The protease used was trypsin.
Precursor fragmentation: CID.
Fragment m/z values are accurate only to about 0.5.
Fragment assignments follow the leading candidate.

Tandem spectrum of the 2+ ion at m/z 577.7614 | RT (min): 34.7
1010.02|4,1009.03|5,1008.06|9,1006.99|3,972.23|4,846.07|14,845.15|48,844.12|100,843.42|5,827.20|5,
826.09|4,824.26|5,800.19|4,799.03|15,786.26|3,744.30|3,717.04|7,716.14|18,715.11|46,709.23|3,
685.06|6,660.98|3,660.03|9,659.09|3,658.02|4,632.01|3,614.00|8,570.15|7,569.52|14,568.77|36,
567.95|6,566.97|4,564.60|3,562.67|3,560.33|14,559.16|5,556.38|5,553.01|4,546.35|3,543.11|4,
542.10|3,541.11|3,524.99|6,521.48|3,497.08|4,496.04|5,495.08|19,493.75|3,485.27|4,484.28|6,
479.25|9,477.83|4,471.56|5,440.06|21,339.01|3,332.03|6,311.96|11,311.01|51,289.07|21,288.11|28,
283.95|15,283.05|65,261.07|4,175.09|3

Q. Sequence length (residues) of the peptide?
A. Residue count: 9.

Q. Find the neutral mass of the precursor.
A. Mass (neutral) 1153.508 Da, computed as (m/z − 1.00728) × 2.

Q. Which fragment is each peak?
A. 261.07 y2 +NK | 332.03 y3 +A | 495.08 y4 +Y | 658.02 y5 +Y | 715.11 y6 +G | 844.12 y7 +E | 311.01 b2 +FY | 440.06 b3 +E | 660.03 b5 +GY | 1008.06 b8 +YAN | 826.09 y7-H2O | 827.20 y7-NH3 | 283.05 a2 | 568.77 precursor-H2O++ | 569.52 precursor-NH3++ | 496.04 y4 isotope | 660.98 b5 isotope | 716.14 y6 isotope | 845.15 y7 isotope | 1009.03 b8 isotope

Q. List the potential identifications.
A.
1) FYEGYYANK (99%)

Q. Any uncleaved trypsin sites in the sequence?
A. None were missed.

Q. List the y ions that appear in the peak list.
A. y2, y3, y4, y5, y6 and y7.